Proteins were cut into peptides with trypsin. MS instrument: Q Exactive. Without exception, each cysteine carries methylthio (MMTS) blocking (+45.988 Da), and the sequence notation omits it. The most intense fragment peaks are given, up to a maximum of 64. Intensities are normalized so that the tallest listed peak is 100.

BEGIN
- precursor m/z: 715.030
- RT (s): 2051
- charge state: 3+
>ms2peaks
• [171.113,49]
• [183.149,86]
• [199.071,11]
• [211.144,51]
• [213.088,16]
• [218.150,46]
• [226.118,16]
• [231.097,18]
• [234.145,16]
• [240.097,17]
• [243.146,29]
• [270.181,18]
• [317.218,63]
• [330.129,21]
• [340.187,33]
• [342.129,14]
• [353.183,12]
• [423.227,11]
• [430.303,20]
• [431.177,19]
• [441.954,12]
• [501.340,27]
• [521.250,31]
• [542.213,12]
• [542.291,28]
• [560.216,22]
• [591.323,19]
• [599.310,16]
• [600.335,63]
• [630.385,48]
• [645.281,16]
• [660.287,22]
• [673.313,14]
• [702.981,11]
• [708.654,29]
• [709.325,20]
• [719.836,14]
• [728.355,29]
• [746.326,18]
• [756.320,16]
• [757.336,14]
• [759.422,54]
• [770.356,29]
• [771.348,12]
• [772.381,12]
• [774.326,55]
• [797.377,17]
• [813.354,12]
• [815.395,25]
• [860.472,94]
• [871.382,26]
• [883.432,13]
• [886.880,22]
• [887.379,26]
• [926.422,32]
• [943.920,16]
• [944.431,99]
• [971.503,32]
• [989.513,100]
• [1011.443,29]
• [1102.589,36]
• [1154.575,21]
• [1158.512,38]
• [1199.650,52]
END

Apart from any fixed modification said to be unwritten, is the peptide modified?
No.

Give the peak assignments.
{"218.150": "y2", "317.218": "y3", "430.303": "y4", "501.340": "y5", "630.385": "y6", "759.422": "y7", "860.472": "y8", "989.513": "y9", "1102.589": "y10", "1199.650": "y11", "600.335": "y11++", "171.113": "b2", "542.291": "b5", "599.310": "b6", "728.355": "b7", "815.395": "b8", "944.431": "b9", "521.250": "b10++", "1154.575": "b11", "971.503": "y9-H2O", "591.323": "y11-H2O++", "797.377": "b8-H2O", "926.422": "b9-H2O", "813.354": "b15-NH3++", "183.149": "int(PL-CO)", "211.144": "int(PL)", "213.088": "int(ET-H2O)", "231.097": "int(ET)", "243.146": "int(NK)", "330.129": "int(EEA)", "340.187": "int(EPL)", "431.177": "int(TEEA)"}

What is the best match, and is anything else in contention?
* AVNKEGESEPLETEEAIVAK - 99%

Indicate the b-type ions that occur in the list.
b2, b5, b6, b7, b8, b9, b10 and b11.

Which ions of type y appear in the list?
y2, y3, y4, y5, y6, y7, y8, y9, y10 and y11.

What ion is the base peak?
m/z 989.513 is identified as y9, representing the last 9 residues (ETEEAIVAK), charge 1+.